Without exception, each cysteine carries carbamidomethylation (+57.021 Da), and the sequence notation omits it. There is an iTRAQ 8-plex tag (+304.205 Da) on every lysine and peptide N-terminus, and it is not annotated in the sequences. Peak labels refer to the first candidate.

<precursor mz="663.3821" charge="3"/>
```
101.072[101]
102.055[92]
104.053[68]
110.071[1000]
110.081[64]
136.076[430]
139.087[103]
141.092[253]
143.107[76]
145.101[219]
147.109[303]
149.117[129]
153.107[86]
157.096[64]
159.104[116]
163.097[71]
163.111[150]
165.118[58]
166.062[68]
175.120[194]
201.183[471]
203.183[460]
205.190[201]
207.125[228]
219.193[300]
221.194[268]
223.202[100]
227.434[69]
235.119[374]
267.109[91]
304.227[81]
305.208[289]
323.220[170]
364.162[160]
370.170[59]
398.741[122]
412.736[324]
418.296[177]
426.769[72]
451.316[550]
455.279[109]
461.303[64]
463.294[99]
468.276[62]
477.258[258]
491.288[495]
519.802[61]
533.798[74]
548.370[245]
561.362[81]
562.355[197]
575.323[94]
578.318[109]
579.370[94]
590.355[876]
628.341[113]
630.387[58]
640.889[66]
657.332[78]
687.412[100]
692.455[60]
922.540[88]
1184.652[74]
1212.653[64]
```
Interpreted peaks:
- 101.072: Q immonium
- 102.055: E immonium
- 110.071: H immonium
- 305.208: cleaved tag
- 412.736: b(4)^2
- 451.316: y(1)
- 463.294: a(1)
- 477.258: b(5)^2
- 491.288: b(1)
- 533.798: b(6)^2
- 561.362: y(2)-H2O
- 562.355: a(2)
- 575.323: b(7)-H2O^2
- 579.370: y(2)
- 590.355: b(2)
- 687.412: b(3)
- 692.455: y(3)
- 922.540: y(5)
Candidate: WVPHELTEIQK
Confidence in the match: almost certain, 99%
Other candidates: -
PTMs: only the fixed ones
Chemical formula: C78[13C]14H146N22[15N]2O24
Monoisotopic mass: 1987.1352 Da
Share of listed intensity explained: 41%
Backbone bonds with an ion: 9 of 10
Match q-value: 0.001
Protein: Mos1 transposase HTH domain-containing protein (LOC102177756, A0A452DM48)
Position in protein: 118-128

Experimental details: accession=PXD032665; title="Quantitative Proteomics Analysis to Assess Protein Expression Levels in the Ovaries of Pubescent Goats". Sample origin: Capra hircus. The sample: strain: Anhui white goat; material: ovary; itraq mix: prepubertal and pubertal ovaries. Proteins were subjected to digestion with trypsin. Analysis was carried out on Q Exactive HF.